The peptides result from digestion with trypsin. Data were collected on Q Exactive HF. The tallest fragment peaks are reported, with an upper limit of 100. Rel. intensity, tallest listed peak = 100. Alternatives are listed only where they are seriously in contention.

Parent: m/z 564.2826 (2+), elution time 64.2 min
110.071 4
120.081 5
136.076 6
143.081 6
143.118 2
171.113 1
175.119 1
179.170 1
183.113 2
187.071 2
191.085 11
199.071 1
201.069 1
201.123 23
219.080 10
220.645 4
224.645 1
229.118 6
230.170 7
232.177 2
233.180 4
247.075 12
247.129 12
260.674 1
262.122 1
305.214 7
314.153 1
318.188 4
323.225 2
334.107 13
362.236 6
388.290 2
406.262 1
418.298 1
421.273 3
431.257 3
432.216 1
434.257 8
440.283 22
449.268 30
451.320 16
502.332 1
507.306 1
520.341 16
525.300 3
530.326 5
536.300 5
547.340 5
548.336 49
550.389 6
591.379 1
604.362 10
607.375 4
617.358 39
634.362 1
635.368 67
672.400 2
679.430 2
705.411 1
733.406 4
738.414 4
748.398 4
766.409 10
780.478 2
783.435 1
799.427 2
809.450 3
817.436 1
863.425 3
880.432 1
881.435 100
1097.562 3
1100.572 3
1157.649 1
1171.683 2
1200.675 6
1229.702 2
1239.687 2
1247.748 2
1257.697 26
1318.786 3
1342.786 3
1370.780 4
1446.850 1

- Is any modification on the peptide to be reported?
  Yep: a TMTpro tag on the N-terminus.

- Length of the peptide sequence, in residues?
  A total of 8 residues.

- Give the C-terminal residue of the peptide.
  That is aspartate (D).

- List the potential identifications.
  #1 [TMTpro]-GSVSMDLD (prob. 99%)

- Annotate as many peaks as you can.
  881.435 (b6), 635.368 (b4), 548.336 (b3), 617.358 (b4-H2O), 449.268 (b2), 520.341 (a3), 334.107 (int. SMD), 247.075 (int. MD), 247.129 (y2), 191.085 (int. SM-CO), 766.409 (b5), 219.080 (int. SM), 305.214 (tag ion), 362.236 (b1), 229.118 (y2-H2O), 530.326 (b3-H2O), 607.375 (a4), 738.414 (a5), 748.398 (b5-H2O), 431.257 (b2-H2O), 421.273 (a2), 863.425 (b6-H2O), 201.069 (int. SM-H2O)

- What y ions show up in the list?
  y2.